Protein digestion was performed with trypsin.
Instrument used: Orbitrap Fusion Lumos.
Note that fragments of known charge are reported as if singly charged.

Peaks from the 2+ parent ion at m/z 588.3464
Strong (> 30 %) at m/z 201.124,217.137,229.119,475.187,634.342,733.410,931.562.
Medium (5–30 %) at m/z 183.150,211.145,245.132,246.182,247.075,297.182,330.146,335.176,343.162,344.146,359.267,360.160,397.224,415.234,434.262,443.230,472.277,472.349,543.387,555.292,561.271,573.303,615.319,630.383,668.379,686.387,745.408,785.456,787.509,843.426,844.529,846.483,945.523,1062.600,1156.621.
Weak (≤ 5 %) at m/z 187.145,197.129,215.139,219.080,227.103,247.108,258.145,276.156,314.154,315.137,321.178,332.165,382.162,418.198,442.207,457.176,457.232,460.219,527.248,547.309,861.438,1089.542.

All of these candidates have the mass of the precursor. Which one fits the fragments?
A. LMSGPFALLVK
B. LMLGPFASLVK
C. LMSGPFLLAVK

A

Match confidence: 0.99
Assigned peaks: 217.137 is a2, 245.132 is b2, 246.182 is y2, 314.154 is b3-H2O, 332.165 is b3, 359.267 is y3, 472.349 is y4, 543.387 is y5, 787.509 is y7, 844.529 is y8, 931.562 is y9, 1062.600 is y10